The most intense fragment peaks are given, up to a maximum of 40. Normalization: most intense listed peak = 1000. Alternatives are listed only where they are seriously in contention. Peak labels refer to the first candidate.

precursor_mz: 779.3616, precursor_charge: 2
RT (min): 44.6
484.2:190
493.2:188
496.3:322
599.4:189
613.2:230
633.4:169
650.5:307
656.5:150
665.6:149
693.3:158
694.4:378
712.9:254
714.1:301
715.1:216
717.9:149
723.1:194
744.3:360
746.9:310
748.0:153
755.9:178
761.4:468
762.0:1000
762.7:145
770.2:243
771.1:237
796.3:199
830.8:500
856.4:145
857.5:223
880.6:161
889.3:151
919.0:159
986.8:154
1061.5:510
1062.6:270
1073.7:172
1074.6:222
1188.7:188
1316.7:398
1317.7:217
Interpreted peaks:
484.2	y4
613.2	y5 +E
744.3	y6 +M
857.5	y7 +I
1073.7	y9 +SE
1188.7	y10 +D
1316.7	y11 +Q
723.1	y12++ +Q
1074.6	b9
796.3	b7-H2O
1317.7	y11 isotope
Peptide call: LQQDSEIMESSYK
Match probability: 99%
Mods: none | Explained intensity: 25% | Bonds covered: 8 of 12 | Source protein: GPI-anchor transamidase (PIGK, Q92643) | Location: 319-331 | Neutral mass: 1556.709 Da | Order not shown by the fragments: S5-E6, S10-K13

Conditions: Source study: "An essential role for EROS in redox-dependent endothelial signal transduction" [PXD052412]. The sample was prepared from Homo sapiens. Recorded for this sample: strain: HUVEC; material: cells. Enzyme: trypsin. Spectra were acquired by CID fragmentation; the instrument was LTQ Orbitrap Elite. Fragments were measured at unit resolution, so match them within 0.5 m/z.